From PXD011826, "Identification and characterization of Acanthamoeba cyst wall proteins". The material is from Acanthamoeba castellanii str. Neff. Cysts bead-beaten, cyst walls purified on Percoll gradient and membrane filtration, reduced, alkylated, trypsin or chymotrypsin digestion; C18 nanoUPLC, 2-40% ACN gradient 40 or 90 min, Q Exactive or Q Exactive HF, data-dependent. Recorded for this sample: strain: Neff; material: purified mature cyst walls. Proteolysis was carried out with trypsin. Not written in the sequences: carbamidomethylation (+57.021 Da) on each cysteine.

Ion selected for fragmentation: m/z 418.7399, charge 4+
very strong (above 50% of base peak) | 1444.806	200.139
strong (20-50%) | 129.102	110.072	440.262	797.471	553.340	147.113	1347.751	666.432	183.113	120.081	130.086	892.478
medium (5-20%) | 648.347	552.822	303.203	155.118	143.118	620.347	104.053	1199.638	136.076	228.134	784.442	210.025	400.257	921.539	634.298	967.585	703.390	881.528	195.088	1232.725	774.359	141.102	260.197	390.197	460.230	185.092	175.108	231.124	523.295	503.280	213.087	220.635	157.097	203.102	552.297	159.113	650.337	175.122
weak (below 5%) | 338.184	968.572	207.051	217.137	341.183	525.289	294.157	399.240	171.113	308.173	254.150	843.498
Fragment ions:
1444.806,y13
200.139,a2
129.102,y1-H2O
110.072,immonium H
440.262,y4
797.471,y7
553.340,y5
147.113,y1
1347.751,y12
666.432,y6
130.086,y1-NH3
648.347,internal-PDKHGL
552.822,y10++
303.203,y3
143.118,internal-GL-CO
104.053,immonium M
228.134,b2
967.585,y9
195.088,internal-HG
1232.725,y11
185.092,internal-PD-CO
213.087,internal-PD
220.635,y4++
157.097,internal-GV
341.183,internal-PDK
294.157,internal-HGV
399.240,y7++
171.113,internal-GL
308.173,internal-HGL
Ranking:
#1 NLPDKHGLMLIHGVK, almost certain
Modifications: none
Molecular formula: C75H126N22O19S
Calculated mass: 1670.9290 Da
Intensity explained: 66%
Bond coverage: 11 of 14
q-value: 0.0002
From protein: Universal stress domain containing protein (ACA1_244800, L8GK21)
Protein positions: 43-57
Organism: Acanthamoeba castellanii
Measured neutral mass: 1670.930 Da